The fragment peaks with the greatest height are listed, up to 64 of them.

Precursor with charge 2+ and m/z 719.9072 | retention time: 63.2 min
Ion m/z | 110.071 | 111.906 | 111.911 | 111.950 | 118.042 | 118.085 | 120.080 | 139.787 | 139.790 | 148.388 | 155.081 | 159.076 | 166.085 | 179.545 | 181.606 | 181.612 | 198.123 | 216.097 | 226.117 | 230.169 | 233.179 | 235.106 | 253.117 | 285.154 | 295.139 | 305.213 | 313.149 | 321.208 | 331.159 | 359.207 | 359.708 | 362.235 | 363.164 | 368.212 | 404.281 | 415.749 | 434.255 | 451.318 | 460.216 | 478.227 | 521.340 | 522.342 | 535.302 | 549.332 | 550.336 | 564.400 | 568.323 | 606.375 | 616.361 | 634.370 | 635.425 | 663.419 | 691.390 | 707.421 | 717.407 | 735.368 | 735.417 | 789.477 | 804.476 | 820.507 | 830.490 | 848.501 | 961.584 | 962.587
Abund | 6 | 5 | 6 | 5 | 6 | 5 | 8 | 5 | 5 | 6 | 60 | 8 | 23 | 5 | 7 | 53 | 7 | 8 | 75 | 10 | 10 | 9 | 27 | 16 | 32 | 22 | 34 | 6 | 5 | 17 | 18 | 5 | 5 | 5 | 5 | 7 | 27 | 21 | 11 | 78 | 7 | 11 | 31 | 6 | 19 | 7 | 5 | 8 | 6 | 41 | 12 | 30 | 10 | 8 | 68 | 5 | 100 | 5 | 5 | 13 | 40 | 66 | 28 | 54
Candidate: (tmtpro)-ETVTILPGASF
Confidence: confident, 99%
Mods: a TMTpro tag on the N-terminus | Share of listed intensity explained: 64% | Cleavages seen: 8 of 10 | From protein: Succinyl-CoA:3-ketoacid coenzyme A transferase 1, mitochondrial (OXCT1, P55809) | Position in protein: 369-379 | Species: Homo sapiens | Order not shown by the fragments: P7-A9
What each peak is:
m/z 120.080: Imm-F
m/z 155.081: internal PG
m/z 159.076: internal AS
m/z 166.085: y_1
m/z 216.097: internal GAS
m/z 226.117: internal PGA
m/z 235.106: y_2-H2O
m/z 253.117: y_2
m/z 305.213: tag ion
m/z 313.149: internal PGAS
m/z 363.164: y_4-H2O
m/z 434.255: b_1
m/z 460.216: y_5-H2O
m/z 478.227: y_5
m/z 535.302: b_2
m/z 606.375: a_3
m/z 616.361: b_3-H2O
m/z 634.370: b_3
m/z 707.421: a_4
m/z 717.407: b_4-H2O
m/z 735.417: b_4
m/z 820.507: a_5
m/z 830.490: b_5-H2O
m/z 848.501: b_5
m/z 961.584: b_6

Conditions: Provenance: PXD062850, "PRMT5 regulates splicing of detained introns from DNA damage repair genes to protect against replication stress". The biological material was derived from Homo sapiens. The sample: material: Merkel cell carcinoma cells. Proteins were digested with trypsin. Instrument and fragmentation method: Orbitrap Eclipse, HCD.